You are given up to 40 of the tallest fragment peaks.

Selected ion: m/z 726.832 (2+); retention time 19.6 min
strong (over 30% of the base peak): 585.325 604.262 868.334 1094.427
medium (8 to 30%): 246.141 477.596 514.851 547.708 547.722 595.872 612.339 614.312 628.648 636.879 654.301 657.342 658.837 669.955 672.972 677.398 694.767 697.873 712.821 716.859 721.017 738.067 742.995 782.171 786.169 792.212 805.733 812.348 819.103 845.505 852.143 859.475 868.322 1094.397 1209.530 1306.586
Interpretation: PPQDGEDEPELVQ (very likely)
Modifications: none
Elemental formula: C61H93N15O26
Explained intensity: 18%
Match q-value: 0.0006
Source protein: ATP-dependent Clp protease proteolytic subunit, mitochondrial (Clpp, O88696)
Protein positions: 244-256
Taxon: Mus musculus
Precursor neutral mass: 1451.649 Da
What each peak is: y2 = 246.141, y5 = 585.325, b8 = 868.334, b10 = 1094.427, b12 = 1306.586

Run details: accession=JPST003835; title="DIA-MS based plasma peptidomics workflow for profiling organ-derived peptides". In terms of species, the sample is from Mus musculus. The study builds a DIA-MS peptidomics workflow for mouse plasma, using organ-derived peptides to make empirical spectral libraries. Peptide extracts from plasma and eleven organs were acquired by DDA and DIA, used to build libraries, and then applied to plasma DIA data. Conditions of this sample: material: liver; extract: endogenous peptide extract. Digestion: none; peptides measured without protease treatment. Spectra from timsTOF HT.